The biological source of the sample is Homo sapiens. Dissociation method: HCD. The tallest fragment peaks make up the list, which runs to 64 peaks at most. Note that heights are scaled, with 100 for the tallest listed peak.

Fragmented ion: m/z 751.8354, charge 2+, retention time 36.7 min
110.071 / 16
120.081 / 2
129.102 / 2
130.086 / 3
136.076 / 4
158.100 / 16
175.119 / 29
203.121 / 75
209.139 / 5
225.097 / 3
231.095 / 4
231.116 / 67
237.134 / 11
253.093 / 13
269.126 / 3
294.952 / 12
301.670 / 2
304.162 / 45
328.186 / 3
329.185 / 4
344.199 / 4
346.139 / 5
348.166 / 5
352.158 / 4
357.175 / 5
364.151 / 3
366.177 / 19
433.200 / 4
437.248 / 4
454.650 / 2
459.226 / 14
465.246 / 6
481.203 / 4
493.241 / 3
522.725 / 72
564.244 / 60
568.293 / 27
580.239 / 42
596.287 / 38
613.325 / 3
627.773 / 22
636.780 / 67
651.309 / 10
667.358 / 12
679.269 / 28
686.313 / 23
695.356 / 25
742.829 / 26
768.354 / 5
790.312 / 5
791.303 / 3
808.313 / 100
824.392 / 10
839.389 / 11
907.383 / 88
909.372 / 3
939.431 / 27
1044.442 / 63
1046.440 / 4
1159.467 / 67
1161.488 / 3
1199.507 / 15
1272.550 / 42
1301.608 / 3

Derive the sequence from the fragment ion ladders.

The uncharged mass of the precursor at m/z 751.8354 (2+) is 1501.656 Da.

From the C-terminus, the y series, with water plus one proton (19.018) as its origin:
y1 175.119: +156.101 = R
y2 304.162: +129.043 = E
y3 433.200: +129.038 = E
y4 564.244: +131.044 = M
y5 679.269: +115.025 = D
y6 808.313: +129.044 = E
y7 907.383: +99.070 = V
y8 1044.442: +137.059 = H
y9 1159.467: +115.025 = D
y10 1272.550: +113.083 = L/I
Gap between the last y ion and the whole peptide (MH+): 230.11 = possibly M + V

b ions, from the N-terminus, starting at a proton (1.007):
b2 231.116: +230.109 = possibly E + T, or M + V
b3 344.199: +113.083 = L/I
b4 459.226: +115.027 = D
b5 596.287: +137.061 = H
b6 695.356: +99.069 = V
b7 824.392: +129.036 = E
b8 939.431: +115.039 = D
b10 1199.507: +260.076 = possibly E + M
What remains between the final b ion and the whole peptide (MH+, less water)? 285.15 = possibly E + R, or V + W

Partial sequence: (230.109 Da)LDHVEDMEER. Read L as L or I.

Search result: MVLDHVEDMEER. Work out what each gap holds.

- MV: calculated 230.109, observed 230.109
Peptide mass: 1501.654 Da (calculated).

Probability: 0.99
Fragment ions:
ion	m/z
y1	175.12
y2	304.16
y3	433.20
y4	564.24
y5	679.27
y6	808.31
y7	907.38
y8	1044.44
y8(2+)	522.73
y9	1159.47
y9(2+)	580.24
y10	1272.55
y10(2+)	636.78
y11(2+)	686.31
b2	231.12
b3	344.20
b4	459.23
b5	596.29
b6	695.36
b7	824.39
b8	939.43
b10	1199.51
y10-H2O(2+)	627.77
a2	203.12
a5	568.29
a6	667.36
prec-H2O(2+)	742.83
internal HV-CO	209.14
internal DH-CO	225.10
internal HV	237.13
internal DH	253.09
internal VLD	328.19
internal LDH	366.18
internal VLDH	465.25
internal DHVE	481.20
H immonium	110.07